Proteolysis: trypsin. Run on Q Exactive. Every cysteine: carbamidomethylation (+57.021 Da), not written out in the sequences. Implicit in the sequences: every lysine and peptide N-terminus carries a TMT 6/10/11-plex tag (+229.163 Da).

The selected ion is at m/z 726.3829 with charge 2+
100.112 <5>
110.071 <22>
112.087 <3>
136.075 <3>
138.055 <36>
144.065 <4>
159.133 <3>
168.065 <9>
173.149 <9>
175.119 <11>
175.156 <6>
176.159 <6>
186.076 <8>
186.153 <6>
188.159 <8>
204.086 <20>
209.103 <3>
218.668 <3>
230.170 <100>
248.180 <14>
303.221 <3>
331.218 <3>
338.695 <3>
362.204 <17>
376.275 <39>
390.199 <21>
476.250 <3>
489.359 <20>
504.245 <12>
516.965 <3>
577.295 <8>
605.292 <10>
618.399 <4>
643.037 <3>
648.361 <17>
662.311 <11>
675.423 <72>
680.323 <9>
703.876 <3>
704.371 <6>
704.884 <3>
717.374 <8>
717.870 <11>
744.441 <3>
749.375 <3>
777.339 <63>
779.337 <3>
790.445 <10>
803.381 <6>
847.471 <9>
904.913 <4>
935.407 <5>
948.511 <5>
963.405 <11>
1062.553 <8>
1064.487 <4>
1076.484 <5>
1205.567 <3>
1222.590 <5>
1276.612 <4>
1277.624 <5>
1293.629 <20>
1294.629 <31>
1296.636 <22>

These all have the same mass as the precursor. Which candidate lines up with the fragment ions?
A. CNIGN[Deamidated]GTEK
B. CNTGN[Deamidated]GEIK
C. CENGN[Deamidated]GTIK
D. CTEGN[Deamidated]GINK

Option: B; peptide: CNTGN[Deamidated]GEIK. Counting the matched b and y ions gives 6 for A, 15 for B, 6 for C and 4 for D.

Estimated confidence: 0.99
Fragment annotation: [(376.275, "y1"), (489.359, "y2"), (618.399, "y3"), (675.423, "y4"), (790.445, "y5"), (847.471, "y6"), (948.511, "y7"), (1062.553, "y8"), (390.199, "b1"), (504.245, "b2"), (605.292, "b3"), (662.311, "b4"), (777.339, "b5"), (963.405, "b7"), (1076.484, "b8"), (362.204, "a1"), (476.250, "a2"), (577.295, "a3"), (935.407, "a7"), (717.374, "p-H2O^2"), (717.870, "p-NH3^2"), (230.170, "whole tag")]